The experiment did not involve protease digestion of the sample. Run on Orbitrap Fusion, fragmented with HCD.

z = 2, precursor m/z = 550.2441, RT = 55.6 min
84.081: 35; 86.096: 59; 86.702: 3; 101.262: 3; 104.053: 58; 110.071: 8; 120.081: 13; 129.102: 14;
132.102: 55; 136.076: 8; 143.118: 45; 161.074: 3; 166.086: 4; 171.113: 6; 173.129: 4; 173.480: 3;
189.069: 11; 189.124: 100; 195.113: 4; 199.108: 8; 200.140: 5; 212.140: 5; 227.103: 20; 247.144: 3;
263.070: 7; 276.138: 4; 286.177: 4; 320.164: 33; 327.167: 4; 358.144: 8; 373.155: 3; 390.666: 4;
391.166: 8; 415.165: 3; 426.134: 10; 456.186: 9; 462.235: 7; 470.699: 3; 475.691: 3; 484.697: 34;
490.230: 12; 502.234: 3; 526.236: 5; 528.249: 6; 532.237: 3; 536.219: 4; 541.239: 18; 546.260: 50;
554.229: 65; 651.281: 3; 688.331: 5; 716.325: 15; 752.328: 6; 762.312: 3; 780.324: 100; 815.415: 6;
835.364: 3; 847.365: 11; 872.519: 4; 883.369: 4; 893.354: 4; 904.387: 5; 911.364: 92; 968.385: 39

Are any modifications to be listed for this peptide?
Yep: oxidation on M2.

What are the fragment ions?
132.102	y1 +L
189.124	y2 +G
320.164	y3 +M
546.260	y5 +PE
276.138	b2 +KM(ox)
391.166	b3 +D
554.229	b4 +Y
651.281	b5 +P
780.324	b6 +E
390.666	b6++
911.364	b7 +M
456.186	b7++
968.385	b8 +G
484.697	b8++
171.113	y2-H2O
528.249	y5-H2O
212.140	b2-CH4SO
327.167	b3-CH4SO
373.155	b3-H2O
490.230	b4-CH4SO
536.219	b4-H2O
716.325	b6-CH4SO
762.312	b6-H2O
847.365	b7-CH4SO
893.354	b7-H2O
904.387	b8-CH4SO
475.691	b8-H2O++
526.236	a4
752.328	a6
883.369	a7
541.239	precursor-H2O++
161.074	int. MG-CO
189.069	int. MG
199.108	int. PE-CO
227.103	int. PE
263.070	int. M(ox)D
358.144	int. PEM
415.165	int. PEMG
426.134	int. M(ox)DY
84.081	immonium K-NH3
86.096	immonium L/I
104.053	immonium M
136.076	immonium Y

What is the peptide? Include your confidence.
KM(ox)DYPEMGL (confident, 99%)

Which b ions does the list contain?
b2, b3, b4, b5, b6, b7 and b8.

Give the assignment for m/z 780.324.
That peak, m/z 780.324, is b6: the first 6 residues (KMDYPE), charge 1+.